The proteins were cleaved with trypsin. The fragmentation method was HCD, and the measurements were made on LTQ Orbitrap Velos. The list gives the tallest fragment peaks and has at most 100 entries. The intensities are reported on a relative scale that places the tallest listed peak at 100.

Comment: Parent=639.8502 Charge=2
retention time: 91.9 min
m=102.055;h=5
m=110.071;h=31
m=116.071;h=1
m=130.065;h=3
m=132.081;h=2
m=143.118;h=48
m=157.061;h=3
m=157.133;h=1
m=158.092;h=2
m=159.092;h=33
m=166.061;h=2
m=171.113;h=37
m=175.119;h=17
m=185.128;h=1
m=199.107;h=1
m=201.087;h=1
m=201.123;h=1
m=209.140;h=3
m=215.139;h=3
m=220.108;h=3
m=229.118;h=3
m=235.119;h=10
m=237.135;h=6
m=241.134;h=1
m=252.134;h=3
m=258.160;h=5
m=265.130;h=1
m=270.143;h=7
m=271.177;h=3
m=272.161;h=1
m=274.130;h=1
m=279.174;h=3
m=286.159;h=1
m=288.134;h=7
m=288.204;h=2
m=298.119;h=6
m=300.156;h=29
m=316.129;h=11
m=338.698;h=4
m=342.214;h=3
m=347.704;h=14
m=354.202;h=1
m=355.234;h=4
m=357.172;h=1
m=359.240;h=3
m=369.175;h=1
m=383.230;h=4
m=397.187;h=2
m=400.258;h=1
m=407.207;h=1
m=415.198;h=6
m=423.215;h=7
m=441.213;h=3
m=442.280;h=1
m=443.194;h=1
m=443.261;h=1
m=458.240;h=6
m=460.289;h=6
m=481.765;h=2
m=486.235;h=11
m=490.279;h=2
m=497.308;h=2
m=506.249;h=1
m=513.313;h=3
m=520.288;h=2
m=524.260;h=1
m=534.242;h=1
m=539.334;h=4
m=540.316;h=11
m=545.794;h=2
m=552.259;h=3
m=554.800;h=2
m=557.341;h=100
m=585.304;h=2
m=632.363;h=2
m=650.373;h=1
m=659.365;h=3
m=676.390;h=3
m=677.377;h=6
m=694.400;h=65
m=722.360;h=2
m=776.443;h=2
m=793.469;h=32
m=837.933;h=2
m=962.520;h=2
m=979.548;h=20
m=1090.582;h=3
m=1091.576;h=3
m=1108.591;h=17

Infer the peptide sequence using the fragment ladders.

Precursor: m/z 639.8502; charge: 2+; neutral mass: 1277.686 Da.

y-ion ladder, read starting at the C-terminus, from H2O plus a proton (19.018):
y1 175.119: +156.101 = R
y2 288.204: +113.085 = L/I
y3 359.240: +71.036 = A
y4 460.289: +101.049 = T
y5 557.341: +97.052 = P
y6 694.400: +137.059 = H
y7 793.469: +99.069 = V
y8 979.548: +186.079 = W
y9 1108.591: +129.043 = E
Last y ion to whole peptide (MH+): 170.10 = a gap that fits A + V, or G + L/I (order open)

Series: b; read from: N-terminus; start: a proton (1.007):
b2 171.113: +170.106 = a gap that fits A + V, or G + L/I (order open)
b3 300.156: +129.043 = E
b4 486.235: +186.079 = W
b5 585.304: +99.069 = V
b6 722.360: +137.056 = H

That gives <gap 170.106>EWVHPTALR; these steps do not settle the rest. Each L may be isoleucine.

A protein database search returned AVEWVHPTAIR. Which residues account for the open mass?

170.106 = AV (calculated 170.106)
Whole peptide: calculated 1277.688 Da, measured 1277.686.

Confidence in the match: 99%
Marked peaks: 175.119 y1 +R; 288.204 y2 +I; 359.240 y3 +A; 460.289 y4 +T; 557.341 y5 +P; 279.174 y5++; 694.400 y6 +H; 347.704 y6++; 793.469 y7 +V; 979.548 y8 +W; 490.279 y8++; 1108.591 y9 +E; 554.800 y9++; 171.113 b2 +AV; 300.156 b3 +E; 486.235 b4 +W; 585.304 b5 +V; 722.360 b6 +H; 158.092 y1-NH3; 271.177 y2-NH3; 342.214 y3-NH3; 442.280 y4-H2O; 443.261 y4-NH3; 539.334 y5-H2O; 540.316 y5-NH3; 676.390 y6-H2O; 677.377 y6-NH3; 338.698 y6-H2O++; 776.443 y7-NH3; 962.520 y8-NH3; 481.765 y8-NH3++; 1090.582 y9-H2O; 545.794 y9-H2O++; 143.118 a2; 272.161 a3; 458.240 a4; 157.133 int(AI-CO); 185.128 int(AI); 199.107 int(PT); 201.123 int(VE-CO); 209.140 int(VH-CO); 229.118 int(VE); 235.119 int(HP); 237.135 int(VH); 252.134 int(PTA-H2O); 270.143 int(PTA); 288.134 int(EW-CO); 298.119 int(EW-H2O); 316.129 int(EW); 383.230 int(PTAI); 397.187 int(VEW-H2O); 407.207 int(HPTA); 415.198 int(VEW); 423.215 int(WVH); 552.259 int(EWVH); 102.055 Imm-E; 110.071 Imm-H; 159.092 Imm-W; 1091.576 y9-H2O isotope